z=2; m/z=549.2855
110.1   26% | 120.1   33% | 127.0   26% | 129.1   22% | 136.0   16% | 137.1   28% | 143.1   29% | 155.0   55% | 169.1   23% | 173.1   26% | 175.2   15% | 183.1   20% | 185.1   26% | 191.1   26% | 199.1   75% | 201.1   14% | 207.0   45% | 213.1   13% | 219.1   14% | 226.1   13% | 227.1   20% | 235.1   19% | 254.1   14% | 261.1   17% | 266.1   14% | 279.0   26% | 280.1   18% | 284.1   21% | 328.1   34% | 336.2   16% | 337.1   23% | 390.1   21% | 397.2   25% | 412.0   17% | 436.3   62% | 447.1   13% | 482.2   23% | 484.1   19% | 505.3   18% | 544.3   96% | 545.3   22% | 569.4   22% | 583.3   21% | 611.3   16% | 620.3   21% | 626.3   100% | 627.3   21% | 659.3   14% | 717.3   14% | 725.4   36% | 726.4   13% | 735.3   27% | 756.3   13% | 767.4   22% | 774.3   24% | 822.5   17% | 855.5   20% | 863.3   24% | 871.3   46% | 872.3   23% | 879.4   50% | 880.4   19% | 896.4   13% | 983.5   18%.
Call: LLPDDPYEK[Label:13C(6)15N(2)] [99%]
Elemental formula: C44[13C]6H76N8[15N]2O17
Monoisotopic mass: 1096.5532 Da
Backbone bonds with an ion: 7 of 8
Protein: Glutathione S-transferase omega-1 (GSTO1, P78417)
Protein positions: 102-110
Matched peaks: y4 at 544.3; a2 at 199.1; y7++ at 436.3; y1 at 155.0; y7 at 871.3; y1-H2O at 137.1; y6 at 774.3; y7 iso1 at 872.3; y4 iso1 at 545.3; y2 at 284.1; b2 at 227.1; imm Y at 136.0; y2-H2O at 266.1; y5 at 659.3; y3 at 447.1

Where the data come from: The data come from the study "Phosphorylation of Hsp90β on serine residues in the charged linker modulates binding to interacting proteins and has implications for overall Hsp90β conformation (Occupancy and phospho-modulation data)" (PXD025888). The material is from Homo sapiens. What were the spectra measured on? Orbitrap Fusion. Fragment tolerance: 0.5 m/z.